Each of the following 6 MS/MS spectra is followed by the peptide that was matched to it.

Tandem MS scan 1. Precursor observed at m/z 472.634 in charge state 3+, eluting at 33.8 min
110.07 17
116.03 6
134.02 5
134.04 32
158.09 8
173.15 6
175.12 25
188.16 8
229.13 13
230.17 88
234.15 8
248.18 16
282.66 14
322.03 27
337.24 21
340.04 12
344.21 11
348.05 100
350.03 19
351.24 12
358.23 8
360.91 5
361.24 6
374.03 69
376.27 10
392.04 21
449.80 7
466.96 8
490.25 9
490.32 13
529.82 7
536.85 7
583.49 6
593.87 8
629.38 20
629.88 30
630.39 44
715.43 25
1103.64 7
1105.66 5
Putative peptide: (+229.16)-NK(+229.16)PQGGK(+229.16)
Posterior probability: 0.90
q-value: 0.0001 | Source protein: Pumilio homolog 3 (Pum3, Q8BKS9) | Location: 69-75 | Taxon: Mus musculus
Identified fragments:
230.17,whole tag
344.21,b1
351.24,b2^2
376.27,y1
466.96,prec-NH3^3
490.32,y3
536.85,y6^2
715.43,y5

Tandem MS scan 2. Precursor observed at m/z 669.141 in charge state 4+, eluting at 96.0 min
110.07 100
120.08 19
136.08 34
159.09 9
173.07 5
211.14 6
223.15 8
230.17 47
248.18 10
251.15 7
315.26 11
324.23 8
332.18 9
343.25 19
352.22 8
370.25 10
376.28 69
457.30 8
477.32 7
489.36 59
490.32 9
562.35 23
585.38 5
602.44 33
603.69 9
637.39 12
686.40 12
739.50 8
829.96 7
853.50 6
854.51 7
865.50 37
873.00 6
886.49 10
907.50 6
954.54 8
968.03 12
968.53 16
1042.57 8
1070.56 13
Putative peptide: (+229.16)-IFFIDPNERPVTLYHLLK(+229.16)
Posterior probability: 0.99
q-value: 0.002 | Source protein: YEATS domain-containing protein 4 (Yeats4, Q9CR11) | Location: 102-119 | Taxon: Mus musculus
Identified fragments:
110.07,imm H
120.08,imm F
136.08,imm Y
223.15,internal-HL-CO
230.17,whole tag
251.15,internal-HL
315.26,a1
343.25,b1
370.25,y4^2
376.28,y1
489.36,y2
490.32,b2
602.44,y3
603.69,y13^3
637.39,b3
739.50,y4
829.96,b12^2
865.50,b5
968.03,b14^2
968.53,b14^2 iso1

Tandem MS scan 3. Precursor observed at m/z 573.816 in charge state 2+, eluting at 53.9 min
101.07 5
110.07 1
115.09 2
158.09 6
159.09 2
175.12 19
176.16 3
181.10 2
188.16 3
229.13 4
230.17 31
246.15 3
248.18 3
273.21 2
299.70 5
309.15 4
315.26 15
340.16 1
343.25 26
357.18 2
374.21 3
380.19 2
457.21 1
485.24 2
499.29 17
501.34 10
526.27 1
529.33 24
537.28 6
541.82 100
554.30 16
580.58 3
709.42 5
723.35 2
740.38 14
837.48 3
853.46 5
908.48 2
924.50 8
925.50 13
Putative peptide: (+229.16)-LWPM(+15.99)QAR
Posterior probability: 0.98
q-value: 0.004 | Source protein: Ubiquitin carboxyl-terminal hydrolase 7 (Usp7, Q6A4J8) | Location: 623-629 | Taxon: Mus musculus
Identified fragments:
101.07,imm Q
158.09,y1-NH3
159.09,imm W
175.12,y1
229.13,y2-NH3
230.17,whole tag
246.15,y2
315.26,a1
343.25,b1
357.18,y3-NH3
374.21,y3
501.34,a2
529.33,b2
541.82,prec-CH4SO^2
554.30,y5-CH4SO
709.42,b4-CH4SO
740.38,y6-CH4SO
837.48,b5-CH4SO

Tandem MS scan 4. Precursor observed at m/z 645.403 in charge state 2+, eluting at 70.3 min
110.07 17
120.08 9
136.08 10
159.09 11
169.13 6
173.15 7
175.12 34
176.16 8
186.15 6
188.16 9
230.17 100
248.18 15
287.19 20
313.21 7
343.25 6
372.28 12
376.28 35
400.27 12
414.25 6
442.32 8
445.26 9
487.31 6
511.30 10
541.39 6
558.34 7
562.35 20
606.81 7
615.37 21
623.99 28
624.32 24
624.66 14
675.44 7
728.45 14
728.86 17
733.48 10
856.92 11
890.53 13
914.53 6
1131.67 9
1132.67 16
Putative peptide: (+229.16)-GISQLWK(+229.16)
Posterior probability: 0.99
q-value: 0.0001
Identified fragments:
159.09,imm W
230.17,whole tag
287.19,b1
372.28,a2
376.28,y1
400.27,b2
487.31,b3
562.35,y2
615.37,b4
675.44,y3
728.45,b5
890.53,y5
914.53,b6

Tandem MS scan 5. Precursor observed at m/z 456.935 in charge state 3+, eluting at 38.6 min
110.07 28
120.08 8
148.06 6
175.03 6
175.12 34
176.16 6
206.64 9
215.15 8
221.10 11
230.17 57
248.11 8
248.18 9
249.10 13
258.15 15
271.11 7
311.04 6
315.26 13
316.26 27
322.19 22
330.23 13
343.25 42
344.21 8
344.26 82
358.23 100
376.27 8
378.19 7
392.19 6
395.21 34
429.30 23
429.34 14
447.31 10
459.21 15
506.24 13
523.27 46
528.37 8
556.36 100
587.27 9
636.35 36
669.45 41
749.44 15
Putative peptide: (+229.16)-QVVIIQHM(+15.99)R
Posterior probability: 0.99
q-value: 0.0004 | Source protein: Integrator complex subunit 4 (Ints4, Q8CIM8) | Location: 719-727 | Taxon: Mus musculus
Identified fragments:
110.07,imm H
175.12,y1
230.17,whole tag
258.15,y2-CH4SO
330.23,a1
358.23,b1
395.21,y3-CH4SO
429.30,a2
459.21,y3
523.27,y4-CH4SO
528.37,a3
556.36,b3
587.27,y4
636.35,y5-CH4SO
669.45,b4
749.44,y6-CH4SO

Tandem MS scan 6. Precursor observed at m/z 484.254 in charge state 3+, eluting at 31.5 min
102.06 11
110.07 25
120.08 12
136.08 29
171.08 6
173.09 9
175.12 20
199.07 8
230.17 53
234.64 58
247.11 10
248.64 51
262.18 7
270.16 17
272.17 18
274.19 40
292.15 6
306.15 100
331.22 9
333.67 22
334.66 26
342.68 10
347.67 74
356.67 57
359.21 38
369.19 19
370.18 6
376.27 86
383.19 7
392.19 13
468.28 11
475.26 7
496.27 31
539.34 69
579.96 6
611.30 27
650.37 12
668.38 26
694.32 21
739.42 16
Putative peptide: (+229.16)-EHDTAEYK(+229.16)
Posterior probability: 0.99
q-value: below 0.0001 | Source protein: Tyrosine-protein phosphatase non-receptor type 6 (Ptpn6, P29351) | Location: 384-391 | Taxon: Mus musculus
Identified fragments:
102.06,imm E
110.07,imm H
136.08,imm Y
173.09,internal-TA
230.17,whole tag
248.64,b2^2
306.15,b3^2
331.22,a1
347.67,b4-H2O^2
356.67,b4^2
359.21,b1
376.27,y1
383.19,b5-H2O^2
392.19,b5^2
468.28,a2
496.27,b2
539.34,y2
611.30,b3
650.37,y3-H2O
668.38,y3
739.42,y4

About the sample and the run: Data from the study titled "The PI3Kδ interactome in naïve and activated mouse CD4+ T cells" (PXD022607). Species: Mus musculus. Conditions of this sample: material: CD4+ T cell blasts; extract: streptavidin affinity purification; mixed: p110δ-AviTag vs control pull-down, unstimulated vs TCR-stimulated. Protease: trypsin. The mass spectrometer used was Q Exactive Plus, with HCD as the fragmentation method.